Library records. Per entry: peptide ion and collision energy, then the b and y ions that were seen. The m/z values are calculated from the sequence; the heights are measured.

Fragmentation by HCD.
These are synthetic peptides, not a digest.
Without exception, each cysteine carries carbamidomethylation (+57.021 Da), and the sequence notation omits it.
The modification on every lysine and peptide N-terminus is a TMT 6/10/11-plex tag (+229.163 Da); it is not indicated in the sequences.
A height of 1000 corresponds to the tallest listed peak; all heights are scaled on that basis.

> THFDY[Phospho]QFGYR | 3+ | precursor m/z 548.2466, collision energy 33
175.119 <220> (y1)
234.642 <190> (b2^2)
271.640 <10> (y4^2)
308.176 <70> (b3^2)
331.218 <160> (b1)
338.182 <80> (y2)
365.690 <1000> (b4^2)
395.204 <500> (y3)
468.277 <940> (b2)
487.205 <510> (b5^2)
514.697 <20> (y7^2)
542.272 <700> (y4)
551.234 <380> (b6^2)
588.232 <110> (y8^2)
615.345 <70> (b3)
624.768 <30> (b7^2)
656.761 <30> (y9^2)
670.331 <260> (y5)
730.372 <130> (b4)
913.360 <280> (y6)
973.402 <80> (b5)
1028.387 <320> (y7)
1101.460 <30> (b6)
1175.456 <50> (y8)

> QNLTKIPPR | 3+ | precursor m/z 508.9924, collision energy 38
175.119 <340> (y1)
272.172 <40> (y2)
358.229 <140> (b1)
369.224 <380> (y3)
420.287 <40> (y5^2)
470.811 <70> (y6^2)
472.272 <160> (b2)
482.309 <70> (y4)
522.334 <1000> (b5^2)
527.353 <70> (y7^2)
578.876 <720> (b6^2)
584.374 <190> (y8^2)
585.356 <90> (b3)
627.403 <20> (b7^2)
675.929 <120> (b8^2)
940.614 <20> (y6)
1167.741 <20> (y8)

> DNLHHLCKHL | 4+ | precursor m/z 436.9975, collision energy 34
132.102 <150> (y1)
269.161 <280> (y2)
313.713 <40> (y3^2)
345.197 <370> (b1)
346.202 <260> (y6^3)
355.195 <110> (b4^2)
391.889 <150> (y7^3)
393.728 <200> (y4^2)
423.725 <540> (b5^2)
450.270 <390> (y5^2)
459.240 <1000> (b2)
467.598 <40> (y9^3)
480.267 <250> (b6^2)
492.943 <750> (b8^3)
518.800 <790> (y6^2)
538.629 <260> (b9^3)
560.282 <230> (b7^2)
572.324 <910> (b3)
587.329 <180> (y7^2)
626.419 <70> (y3)
709.383 <630> (b4)
786.449 <180> (y4)
899.533 <80> (y5)

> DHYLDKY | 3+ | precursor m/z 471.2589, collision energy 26
182.081 <20> (y1)
241.632 <140> (b2^2)
323.163 <370> (b3^2)
345.197 <70> (b1)
379.705 <120> (b4^2)
384.229 <10> (y4^2)
437.219 <280> (b5^2)
465.760 <30> (y5^2)
482.256 <1000> (b2)
539.339 <360> (y2)
615.848 <30> (b6^2)
645.319 <260> (b3)
654.366 <800> (y3)
758.403 <20> (b4)
767.450 <490> (y4)
930.513 <50> (y5)

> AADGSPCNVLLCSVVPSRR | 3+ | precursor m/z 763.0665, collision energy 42
175.119 <370> (y1)
258.156 <70> (y4^2)
301.207 <110> (b1)
307.690 <20> (y5^2)
331.220 <20> (y2)
372.244 <80> (b2)
400.741 <10> (y7^2)
480.756 <40> (y8^2)
487.271 <300> (b3)
515.305 <100> (y4)
537.298 <30> (y9^2)
544.293 <190> (b4)
593.840 <10> (y10^2)
631.325 <1000> (b5)
643.374 <10> (y11^2)
713.442 <20> (y6)
800.474 <30> (y7)
828.937 <20> (y14^2)
888.408 <110> (b7)
900.964 <40> (y16^2)
960.504 <30> (y8)
1002.451 <180> (b8)
1073.588 <30> (y9)
1101.520 <40> (b9)
1186.672 <10> (y10)
1214.604 <10> (b10)

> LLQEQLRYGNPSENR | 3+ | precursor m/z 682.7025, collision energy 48
175.119 <820> (y1)
289.162 <680> (y2)
343.254 <1000> (b1)
418.204 <80> (y3)
456.338 <730> (b2)
505.237 <80> (y4)
555.845 <50> (b7^2)
584.397 <430> (b3)
602.289 <270> (y5)
665.888 <40> (b9^2)
713.440 <250> (b4)
716.332 <50> (y6)
722.909 <120> (b10^2)
773.354 <130> (y7)
841.498 <120> (b5)
936.417 <120> (y8)
954.582 <30> (b6)

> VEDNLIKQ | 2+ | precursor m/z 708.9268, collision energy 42
147.076 <20> (y1)
329.239 <510> (b1)
458.281 <320> (b2)
504.334 <730> (y2)
573.308 <1000> (b3)
617.418 <260> (y3)
635.892 <170> (b7^2)
687.351 <910> (b4)
730.502 <110> (y4)
800.435 <690> (b5)
844.545 <200> (y5)
913.519 <350> (b6)
959.572 <80> (y6)
1088.615 <100> (y7)

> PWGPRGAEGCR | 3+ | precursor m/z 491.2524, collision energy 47
175.119 <1000> (y1)
327.223 <40> (b1)
335.150 <80> (y2)
392.171 <670> (y3)
412.242 <90> (b5^2)
440.753 <70> (b6^2)
451.717 <50> (y8^2)
476.272 <100> (b7^2)
480.227 <110> (y9^2)
513.302 <410> (b2)
521.214 <200> (y4)
540.793 <150> (b8^2)
569.304 <100> (b9^2)
570.324 <730> (b3)
573.267 <80> (y10^2)
592.251 <160> (y5)
649.272 <610> (y6)

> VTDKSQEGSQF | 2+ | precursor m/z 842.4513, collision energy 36
166.086 <40> (y1)
294.145 <40> (y2)
329.239 <390> (b1)
430.286 <120> (b2)
495.305 <130> (b5^2)
545.313 <1000> (b3)
559.335 <340> (b6^2)
623.856 <600> (b7^2)
652.367 <390> (b8^2)
695.883 <530> (b9^2)
759.912 <470> (b10^2)
902.571 <50> (b4)
989.603 <50> (b5)
1117.662 <70> (b6)
1139.589 <270> (y8)
1246.704 <50> (b7)
1254.616 <80> (y9)
1303.726 <40> (b8)
1355.664 <220> (y10)
1390.758 <50> (b9)